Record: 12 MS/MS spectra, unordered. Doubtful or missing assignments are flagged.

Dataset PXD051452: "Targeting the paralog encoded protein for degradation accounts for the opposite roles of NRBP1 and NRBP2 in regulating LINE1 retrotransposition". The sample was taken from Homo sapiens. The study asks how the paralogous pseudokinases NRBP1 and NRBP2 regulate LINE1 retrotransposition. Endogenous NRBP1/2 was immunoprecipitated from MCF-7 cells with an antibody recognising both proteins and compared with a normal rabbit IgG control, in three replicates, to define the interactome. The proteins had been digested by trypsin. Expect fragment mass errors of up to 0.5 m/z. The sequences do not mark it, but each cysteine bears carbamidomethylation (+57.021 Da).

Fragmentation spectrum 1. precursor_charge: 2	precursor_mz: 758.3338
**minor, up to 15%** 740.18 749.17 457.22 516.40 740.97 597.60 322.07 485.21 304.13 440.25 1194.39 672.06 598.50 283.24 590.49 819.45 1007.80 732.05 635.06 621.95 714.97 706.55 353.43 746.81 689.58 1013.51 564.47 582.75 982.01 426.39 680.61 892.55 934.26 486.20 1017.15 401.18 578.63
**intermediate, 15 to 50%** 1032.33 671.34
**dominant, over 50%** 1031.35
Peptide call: SSFYPDGGDQE[+14.0157]TAK
Confidence in the match: moderate
Neutral mass: 1514.653 Da
Peak assignments:
b3-H2O+: 304.13
b3+: 322.07
a4+: 457.22
b4+: 485.21
b4+ M+1: 486.20
y10++: 516.40
y12++: 671.34
y13++: 714.97
parent-H2O++: 749.17
y8+: 819.45
y10-H2O+: 1013.51
y10+: 1031.35
y10+ M+1: 1032.33
y11+: 1194.39

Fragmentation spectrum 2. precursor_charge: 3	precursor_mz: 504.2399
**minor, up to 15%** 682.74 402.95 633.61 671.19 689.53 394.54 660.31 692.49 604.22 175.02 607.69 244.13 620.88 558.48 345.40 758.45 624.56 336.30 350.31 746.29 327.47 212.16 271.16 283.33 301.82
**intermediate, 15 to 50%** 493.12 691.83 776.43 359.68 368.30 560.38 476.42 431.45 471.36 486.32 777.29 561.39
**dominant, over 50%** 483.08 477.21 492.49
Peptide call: KM[+15.9949]KDTDSEEE[+14.0157]IR
Confidence in the match: moderate
Not ruled out: KM[+15.9949]KDTDSEE[+14.0157]EIR - very low
Positional isomers that this scan does not fully resolve.
Neutral mass: 1509.698 Da
Peak assignments (top candidate):
y5++: 345.40
b6++: 368.30
y3+: 431.45
b8++: 476.42
y4+: 560.38
y11-H2O++: 682.74
y5+: 689.53
y11++: 691.83
y6-H2O+: 758.45
y6+: 776.43
y6+ M+1: 777.29

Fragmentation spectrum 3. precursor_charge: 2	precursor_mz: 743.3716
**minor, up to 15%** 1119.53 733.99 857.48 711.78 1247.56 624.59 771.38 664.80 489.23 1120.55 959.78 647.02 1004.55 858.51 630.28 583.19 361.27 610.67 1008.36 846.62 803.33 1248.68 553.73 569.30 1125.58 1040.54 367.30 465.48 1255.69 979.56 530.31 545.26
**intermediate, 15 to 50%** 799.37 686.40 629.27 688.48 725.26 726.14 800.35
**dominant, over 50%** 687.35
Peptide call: [+26.0157]-VLQDM[+15.9949]GLPTGAEGR
Confidence in the match: high
Modifications: an acetaldehyde adduct on the N-terminus and oxidation on M5; Neutral mass: 1484.729 Da
Peak assignments:
y3+: 361.27
b3+: 367.30
y5+: 489.23
y12++: 624.59
b5+: 629.27
b5+ M+1: 630.28
b6+: 686.40
y7+: 687.35
y7+ M+1: 688.48
a7+: 771.38
b7+: 799.37
y9+: 857.48
y9+ M+1: 858.51
b9-H2O+: 979.56
y10+: 1004.55
y11+: 1119.53
y11+ M+1: 1120.55
b11+: 1125.58
y12+: 1247.56
y12+ M+1: 1248.68

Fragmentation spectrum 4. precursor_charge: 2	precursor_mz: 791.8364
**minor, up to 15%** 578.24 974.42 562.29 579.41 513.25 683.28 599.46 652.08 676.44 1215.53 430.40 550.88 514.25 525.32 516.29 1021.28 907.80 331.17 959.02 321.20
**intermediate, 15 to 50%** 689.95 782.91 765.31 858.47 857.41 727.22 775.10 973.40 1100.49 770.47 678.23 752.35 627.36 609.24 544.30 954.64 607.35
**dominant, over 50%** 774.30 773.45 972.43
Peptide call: GFYDKDSSGW[+31.9898]SSSK
Confidence in the match: high
Modifications: dioxidation on W10; Elemental formula: C68H95N17O27; Neutral mass: 1581.658 Da
Peak assignments:
y3+: 321.20
y10++: 550.88
y11-H2O++: 599.46
y5-NH3+: 609.24
y6+: 683.28
y12++: 689.95
y7-H2O+: 752.35
y7+: 770.47
parent-H2O++: 782.91
y8+: 857.41
y9+: 972.43
y9+ M+1: 973.40
y10+: 1100.49
y11+: 1215.53

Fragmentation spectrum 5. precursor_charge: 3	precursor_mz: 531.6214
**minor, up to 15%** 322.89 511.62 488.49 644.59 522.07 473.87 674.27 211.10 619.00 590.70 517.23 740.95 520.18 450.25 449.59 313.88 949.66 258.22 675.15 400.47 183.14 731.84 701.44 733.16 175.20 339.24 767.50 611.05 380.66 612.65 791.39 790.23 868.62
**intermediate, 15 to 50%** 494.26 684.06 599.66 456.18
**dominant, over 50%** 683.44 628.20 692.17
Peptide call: [+26.0157]-LAQGHTTVDELARR
Confidence in the match: high
Modifications: an acetaldehyde adduct on the N-terminus; Neutral mass: 1591.842 Da
Peak assignments:
y1+: 175.20
a2+: 183.14
b2+: 211.10
y5++: 322.89
b3+: 339.24
b13+++: 473.87
y9-H2O++: 522.07
y10++: 599.66
y11-H2O++: 619.00
y11++: 628.20
y5+: 644.59
y12++: 692.17
b9+: 949.66

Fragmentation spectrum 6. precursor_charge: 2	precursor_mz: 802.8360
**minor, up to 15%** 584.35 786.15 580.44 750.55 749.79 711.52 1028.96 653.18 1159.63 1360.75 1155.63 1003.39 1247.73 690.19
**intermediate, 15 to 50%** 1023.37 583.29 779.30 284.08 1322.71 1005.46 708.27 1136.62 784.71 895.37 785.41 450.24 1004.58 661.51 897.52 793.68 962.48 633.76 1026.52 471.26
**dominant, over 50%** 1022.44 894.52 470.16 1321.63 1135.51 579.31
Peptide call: [+26.0157]-EQWIQDAEECDR
Confidence in the match: high
Modifications: an acetaldehyde adduct on the N-terminus; Neutral mass: 1603.657 Da
Peak assignments:
b2+: 284.08
y3+: 450.24
b3+: 470.16
b3+ M+1: 471.26
y4+: 579.31
y4+ M+1: 580.44
b4+: 583.29
b4+ M+1: 584.35
y10++: 661.51
y5+: 708.27
b5+: 711.52
y6+: 779.30
y7+: 894.52
y7+ M+1: 895.37
b7+: 897.52
y8-NH3+: 1005.46
y8+: 1022.44
y8+ M+1: 1023.37
b8+: 1026.52
y9+: 1135.51
y9+ M+1: 1136.62
b9+: 1155.63
y10+: 1321.63
y10+ M+1: 1322.71

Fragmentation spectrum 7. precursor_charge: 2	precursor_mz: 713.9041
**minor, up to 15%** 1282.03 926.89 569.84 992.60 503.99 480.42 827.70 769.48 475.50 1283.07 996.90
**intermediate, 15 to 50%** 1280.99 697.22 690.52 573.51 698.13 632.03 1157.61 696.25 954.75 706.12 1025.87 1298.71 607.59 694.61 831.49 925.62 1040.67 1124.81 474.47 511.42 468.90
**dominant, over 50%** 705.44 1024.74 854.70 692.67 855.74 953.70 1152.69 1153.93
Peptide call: LRLQAEE[+14.0157]VAQQK
Confidence in the match: low
Not ruled out: LRLQAE[+14.0157]EVAQQK - very low
Positional isomers that this scan does not fully resolve.
Neutral mass: 1425.794 Da
Peak assignments (top candidate):
y4+: 474.47
b4+: 511.42
y5+: 573.51
b6-NH3+: 694.61
y7-H2O+: 827.70
b7+: 854.70
a8+: 925.62
b8+: 953.70
b8+ M+1: 954.75
b9+: 1024.74
b9+ M+1: 1025.87
a10+: 1124.81
b10+: 1152.69
y10+: 1157.61
b11+: 1280.99
b11+ M+1: 1282.03

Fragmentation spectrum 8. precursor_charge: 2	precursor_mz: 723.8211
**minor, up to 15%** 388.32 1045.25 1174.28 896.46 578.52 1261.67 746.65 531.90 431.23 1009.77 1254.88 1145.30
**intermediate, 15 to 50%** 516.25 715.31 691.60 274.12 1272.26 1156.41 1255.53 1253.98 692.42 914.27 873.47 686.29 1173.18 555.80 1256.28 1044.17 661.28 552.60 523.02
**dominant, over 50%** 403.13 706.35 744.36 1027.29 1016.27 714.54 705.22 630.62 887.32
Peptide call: GEDEE[+14.0157]ENNLEVR
Confidence in the match: low
Not ruled out: GEDEEE[+14.0157]NNLEVR - low
Positional isomers that this scan does not fully resolve.
Neutral mass: 1445.628 Da
Peak assignments (top candidate):
y2+ or a3+: 274.12
y3+: 403.13
b4+: 431.23
y4+: 516.25
y10++ or y5+: 630.62
parent-H2O++: 714.54
y6+: 744.36
y7+: 873.47
b8-NH3+: 914.27
y8+: 1016.27
b9-NH3+: 1027.29
b9+: 1044.17
b9+ M+1: 1045.25
y9+ or a10+: 1145.30
b10+: 1173.18
b10+ M+1: 1174.28
b11-NH3+: 1255.53
b11+: 1272.26

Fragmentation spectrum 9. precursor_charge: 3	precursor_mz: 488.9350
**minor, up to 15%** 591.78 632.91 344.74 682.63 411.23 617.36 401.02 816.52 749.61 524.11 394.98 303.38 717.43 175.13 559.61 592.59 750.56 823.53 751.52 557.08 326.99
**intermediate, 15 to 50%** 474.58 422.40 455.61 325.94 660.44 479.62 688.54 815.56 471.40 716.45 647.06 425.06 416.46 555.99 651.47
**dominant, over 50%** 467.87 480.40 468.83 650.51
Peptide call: no confident match
Neutral mass: 1463.783 Da

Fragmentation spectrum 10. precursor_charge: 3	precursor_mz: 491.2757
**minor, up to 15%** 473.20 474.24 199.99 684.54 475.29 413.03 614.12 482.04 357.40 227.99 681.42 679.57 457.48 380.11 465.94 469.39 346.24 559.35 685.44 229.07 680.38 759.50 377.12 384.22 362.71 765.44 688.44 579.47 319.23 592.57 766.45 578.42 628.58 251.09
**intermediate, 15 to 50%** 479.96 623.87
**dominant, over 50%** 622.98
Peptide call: NISRLQ[+0.9840]AEIEGLK
Confidence in the match: high
Modifications: deamidation on Q6; Elemental formula: C63H110N18O22; Neutral mass: 1470.805 Da
Peak assignments:
a2+: 199.99
b2+: 227.99
b6++: 357.40
b8++: 457.48
y5+: 559.35
y11++: 622.98
y12++: 679.57
y6+: 688.44

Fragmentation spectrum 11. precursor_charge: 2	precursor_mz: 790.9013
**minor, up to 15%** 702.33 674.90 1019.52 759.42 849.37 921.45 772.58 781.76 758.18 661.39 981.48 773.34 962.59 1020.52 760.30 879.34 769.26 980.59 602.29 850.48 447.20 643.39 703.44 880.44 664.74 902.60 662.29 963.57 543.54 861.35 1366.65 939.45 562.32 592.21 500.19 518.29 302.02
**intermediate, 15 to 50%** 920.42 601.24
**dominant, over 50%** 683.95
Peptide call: ITPSYVAFTPE[+14.0157]GER
Confidence in the match: low
Not ruled out: ITPSYVAFTPEGE[+14.0157]R - low
Positional isomers that this scan does not fully resolve.
Neutral mass: 1579.788 Da
Peak assignments (top candidate):
b5+: 562.32
y5+: 601.24
y5+ M+1: 602.29
b6-H2O+: 643.39
b6+: 661.39
b6+ M+1: 662.29
y12-H2O++: 674.90
y12++: 683.95
y6+: 702.33
y6+ M+1: 703.44
y7+: 849.37
y7+ M+1: 850.48
b8-H2O+: 861.35
b8+: 879.34
b8+ M+1: 880.44
y8+: 920.42
y8+ M+1: 921.45
b9-H2O+: 962.59
b9-H2O+ M+1: 963.57
b9+: 980.59
y9+: 1019.52
y9+ M+1: 1020.52
y12+: 1366.65

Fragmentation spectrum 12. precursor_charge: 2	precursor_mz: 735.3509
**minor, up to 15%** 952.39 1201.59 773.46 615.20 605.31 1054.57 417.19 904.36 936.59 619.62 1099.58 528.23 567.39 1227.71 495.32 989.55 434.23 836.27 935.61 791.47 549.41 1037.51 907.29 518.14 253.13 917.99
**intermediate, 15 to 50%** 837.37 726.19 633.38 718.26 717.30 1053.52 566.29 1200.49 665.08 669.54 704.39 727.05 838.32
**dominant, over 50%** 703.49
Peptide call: [+26.0157]-DKFTDSAIAM[+15.9949]NSK
Confidence in the match: high
Modifications: an acetaldehyde adduct on the N-terminus and oxidation on M10; Neutral mass: 1468.687 Da
Peak assignments:
b2-NH3+: 253.13
b3+: 417.19
y4+: 495.32
b4+: 518.14
y5+: 566.29
y5+ M+1: 567.39
a5+: 605.31
b5-H2O+: 615.20
b5+: 633.38
y12++: 665.08
parent-H2O++: 726.19
b7-H2O+: 773.46
b7+: 791.47
y8+: 837.37
y8+ M+1: 838.32
b8+: 904.36
y9+: 952.39
y10+: 1053.52
y10+ M+1: 1054.57
y11+: 1200.49
y11+ M+1: 1201.59